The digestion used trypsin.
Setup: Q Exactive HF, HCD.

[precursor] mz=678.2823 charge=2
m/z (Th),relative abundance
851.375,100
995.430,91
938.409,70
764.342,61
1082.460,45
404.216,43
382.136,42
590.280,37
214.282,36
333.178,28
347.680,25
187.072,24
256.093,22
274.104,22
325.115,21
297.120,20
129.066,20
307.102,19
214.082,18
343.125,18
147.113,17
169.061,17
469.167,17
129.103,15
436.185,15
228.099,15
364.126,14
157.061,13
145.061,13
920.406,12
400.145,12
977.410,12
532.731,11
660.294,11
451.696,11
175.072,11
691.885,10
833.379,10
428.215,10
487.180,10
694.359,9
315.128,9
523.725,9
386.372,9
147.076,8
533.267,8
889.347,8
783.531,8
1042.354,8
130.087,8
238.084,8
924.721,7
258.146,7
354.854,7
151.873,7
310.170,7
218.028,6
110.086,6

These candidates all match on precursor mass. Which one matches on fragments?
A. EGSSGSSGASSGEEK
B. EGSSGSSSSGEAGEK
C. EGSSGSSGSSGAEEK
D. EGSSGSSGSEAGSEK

Candidate B: EGSSGSSSSGEAGEK. b and y ion matches: 8 for A, 11 for B, 8 for C and 8 for D.

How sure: 99%
Annotated peaks:
851.375	y9
995.430	y11
938.409	y10
764.342	y8
1082.460	y12
404.216	y4
590.280	y6
333.178	y3
187.072	b2
256.093	b3-H2O
274.104	b3
129.066	internal AG
343.125	b4-H2O
147.113	y1
169.061	b2-H2O
129.103	y1-H2O
157.061	internal SS-H2O
145.061	internal GS
920.406	y10-H2O
400.145	b5-H2O
977.410	y11-H2O
532.731	y12-H2O 2+
175.072	internal SS
487.180	b6-H2O
315.128	internal GEAG
147.076	internal SS-CO
130.087	y1-NH3
258.146	y2-H2O